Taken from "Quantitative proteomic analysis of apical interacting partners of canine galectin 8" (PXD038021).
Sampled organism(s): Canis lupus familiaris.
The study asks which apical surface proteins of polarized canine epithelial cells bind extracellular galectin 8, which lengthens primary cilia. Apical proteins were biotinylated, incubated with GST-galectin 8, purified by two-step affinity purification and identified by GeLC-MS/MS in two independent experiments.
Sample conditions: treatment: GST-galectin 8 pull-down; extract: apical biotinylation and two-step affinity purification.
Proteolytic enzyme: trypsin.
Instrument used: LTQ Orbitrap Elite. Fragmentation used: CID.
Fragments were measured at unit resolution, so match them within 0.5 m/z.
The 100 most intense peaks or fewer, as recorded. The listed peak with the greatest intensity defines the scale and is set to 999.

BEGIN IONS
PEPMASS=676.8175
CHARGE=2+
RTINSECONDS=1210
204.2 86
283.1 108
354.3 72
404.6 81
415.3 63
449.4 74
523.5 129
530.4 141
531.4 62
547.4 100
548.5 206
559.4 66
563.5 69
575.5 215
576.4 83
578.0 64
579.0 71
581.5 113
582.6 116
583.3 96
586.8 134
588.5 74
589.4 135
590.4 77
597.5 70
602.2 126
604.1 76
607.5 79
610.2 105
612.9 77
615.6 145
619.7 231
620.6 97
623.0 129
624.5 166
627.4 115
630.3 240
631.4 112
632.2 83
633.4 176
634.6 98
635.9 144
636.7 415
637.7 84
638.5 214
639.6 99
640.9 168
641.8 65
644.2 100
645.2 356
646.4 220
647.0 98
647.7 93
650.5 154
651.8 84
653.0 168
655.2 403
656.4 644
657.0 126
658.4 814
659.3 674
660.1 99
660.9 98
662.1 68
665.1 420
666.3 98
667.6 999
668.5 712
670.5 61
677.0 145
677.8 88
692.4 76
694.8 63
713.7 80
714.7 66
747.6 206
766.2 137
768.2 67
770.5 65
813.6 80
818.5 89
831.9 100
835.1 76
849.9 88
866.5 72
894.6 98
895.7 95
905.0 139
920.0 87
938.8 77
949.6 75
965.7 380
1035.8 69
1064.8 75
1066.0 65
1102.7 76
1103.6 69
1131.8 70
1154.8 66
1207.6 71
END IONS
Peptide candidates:
  GGC(+71.04)VAM(+15.99)ATGNSLGK (possible)
Measured neutral mass: 1351.620 Da
Assigned peaks: 204.2: y2, 404.6: y4, 575.5: y6, 576.4: y6 isotope, 588.5: b6-H2O, 667.6: precursor-H2O^2, 747.6: y8, 894.6: y9, 949.6: b10, 965.7: y10, 1064.8: y11, 1131.8: b12-H2O